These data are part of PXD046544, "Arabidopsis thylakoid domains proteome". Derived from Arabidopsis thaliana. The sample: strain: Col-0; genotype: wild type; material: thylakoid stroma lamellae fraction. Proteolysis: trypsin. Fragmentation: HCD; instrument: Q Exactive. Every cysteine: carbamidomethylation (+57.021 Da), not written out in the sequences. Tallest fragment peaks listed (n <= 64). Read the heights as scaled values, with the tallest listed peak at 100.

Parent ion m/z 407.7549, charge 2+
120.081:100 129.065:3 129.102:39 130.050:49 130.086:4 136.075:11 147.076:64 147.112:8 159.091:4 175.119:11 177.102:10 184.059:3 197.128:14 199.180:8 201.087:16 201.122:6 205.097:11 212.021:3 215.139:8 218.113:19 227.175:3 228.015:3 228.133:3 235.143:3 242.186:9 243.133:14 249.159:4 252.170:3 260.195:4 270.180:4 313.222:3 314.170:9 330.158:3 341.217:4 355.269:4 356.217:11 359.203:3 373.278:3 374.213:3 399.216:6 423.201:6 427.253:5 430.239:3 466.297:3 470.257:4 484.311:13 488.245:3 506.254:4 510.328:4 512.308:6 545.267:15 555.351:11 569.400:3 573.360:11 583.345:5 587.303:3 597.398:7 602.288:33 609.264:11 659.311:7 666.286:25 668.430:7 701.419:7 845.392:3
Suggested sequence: LKLELAQ (firm)
PTMs: none
Error: -0.9 ppm
Assignments: y1-H2O 129.065, y1-NH3 130.050, y1 147.076, y2-NH3 201.087, y2 218.113, b2 242.186, y3-NH3 314.170, b3 355.269, LEL internal 356.217, LELA internal 427.253, b4-H2O 466.297, b4 484.311, a5 569.400, b5 597.398, b6 668.430, y6 701.419